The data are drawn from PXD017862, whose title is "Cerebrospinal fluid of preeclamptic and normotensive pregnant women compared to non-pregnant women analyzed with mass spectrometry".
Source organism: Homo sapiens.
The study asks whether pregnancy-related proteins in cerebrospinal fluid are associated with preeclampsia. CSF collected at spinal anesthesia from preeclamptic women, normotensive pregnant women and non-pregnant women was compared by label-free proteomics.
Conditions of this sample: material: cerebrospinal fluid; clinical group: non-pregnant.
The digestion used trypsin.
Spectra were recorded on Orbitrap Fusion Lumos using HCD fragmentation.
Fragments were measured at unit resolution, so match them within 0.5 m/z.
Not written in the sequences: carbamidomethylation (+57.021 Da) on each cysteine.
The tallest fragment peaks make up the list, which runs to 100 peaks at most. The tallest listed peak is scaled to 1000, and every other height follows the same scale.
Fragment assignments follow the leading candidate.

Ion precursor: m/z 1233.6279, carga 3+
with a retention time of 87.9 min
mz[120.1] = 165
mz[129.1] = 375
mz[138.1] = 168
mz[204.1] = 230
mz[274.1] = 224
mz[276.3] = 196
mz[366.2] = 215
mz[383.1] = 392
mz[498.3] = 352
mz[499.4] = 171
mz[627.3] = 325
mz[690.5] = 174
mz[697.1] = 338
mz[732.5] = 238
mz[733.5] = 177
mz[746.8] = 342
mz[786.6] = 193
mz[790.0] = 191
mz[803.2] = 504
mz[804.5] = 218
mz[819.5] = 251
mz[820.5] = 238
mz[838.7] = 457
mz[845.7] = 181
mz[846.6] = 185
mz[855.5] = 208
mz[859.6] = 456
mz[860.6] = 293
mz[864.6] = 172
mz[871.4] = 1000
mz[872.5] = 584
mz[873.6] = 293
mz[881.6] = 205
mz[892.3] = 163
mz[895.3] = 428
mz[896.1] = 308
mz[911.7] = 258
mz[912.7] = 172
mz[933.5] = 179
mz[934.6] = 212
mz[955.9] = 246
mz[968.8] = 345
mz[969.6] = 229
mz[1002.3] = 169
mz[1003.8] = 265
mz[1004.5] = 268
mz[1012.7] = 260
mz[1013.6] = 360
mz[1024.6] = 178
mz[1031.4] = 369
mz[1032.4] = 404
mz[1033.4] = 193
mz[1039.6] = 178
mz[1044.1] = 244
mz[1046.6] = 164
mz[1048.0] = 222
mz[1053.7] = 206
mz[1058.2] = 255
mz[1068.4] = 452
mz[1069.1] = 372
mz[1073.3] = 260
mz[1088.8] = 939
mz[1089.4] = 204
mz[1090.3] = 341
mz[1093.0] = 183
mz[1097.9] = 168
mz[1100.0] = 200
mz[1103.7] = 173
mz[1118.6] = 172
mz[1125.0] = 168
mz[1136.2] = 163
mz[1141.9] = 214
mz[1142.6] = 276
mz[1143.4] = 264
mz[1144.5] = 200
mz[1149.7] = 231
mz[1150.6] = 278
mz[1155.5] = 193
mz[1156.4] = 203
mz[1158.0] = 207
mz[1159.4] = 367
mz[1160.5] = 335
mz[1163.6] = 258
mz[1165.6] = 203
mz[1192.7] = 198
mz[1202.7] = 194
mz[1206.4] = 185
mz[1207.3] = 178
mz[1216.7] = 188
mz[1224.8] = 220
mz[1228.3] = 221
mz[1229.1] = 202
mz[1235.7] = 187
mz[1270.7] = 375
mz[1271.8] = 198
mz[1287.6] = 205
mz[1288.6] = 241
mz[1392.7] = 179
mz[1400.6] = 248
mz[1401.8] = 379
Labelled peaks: 120.1 [immonium F] | 129.1 [y1-H2O] | 276.3 [b2] | 366.2 [y3-NH3] | 383.1 [y3] | 498.3 [y4] | 627.3 [y5] | 697.1 [b12^2] | 746.8 [b13^2] | 803.2 [b14^2] | 819.5 [b7] | 846.6 [y13^2] | 859.6 [b15^2] | 871.4 [y7] | 872.5 [y7 13C] | 895.3 [b16^2] | 933.5 [b8] | 955.9 [y15^2] | 968.8 [b17^2] | 1004.5 [b18^2] | 1031.4 [y8] | 1068.4 [b19^2] | 1149.7 [b20^2] | 1159.4 [y9] | 1160.5 [y9 13C] | 1206.4 [b21^2] | 1270.7 [b22^2] | 1287.6 [y10] | 1392.7 [b12] | 1400.6 [y11]
Possible peptides:
1. FKDLGEENFKALVLIAFAQYLQQCPFEDHVK as its M+1 isotope | about even
2. FKDLGEENFKALVLIAFAQYLQ(deam)QCPFEDHVK | less likely
3. FKDLGEENFKALVLIAFAQYLQQ(deam)CPFEDHVK | less likely
4. FKDLGEENFKALVLIAFAQ(deam)YLQQCPFEDHVK | less likely
From protein: Albumin (ALB, P02768)
Position in protein: 35-65
Species: Homo sapiens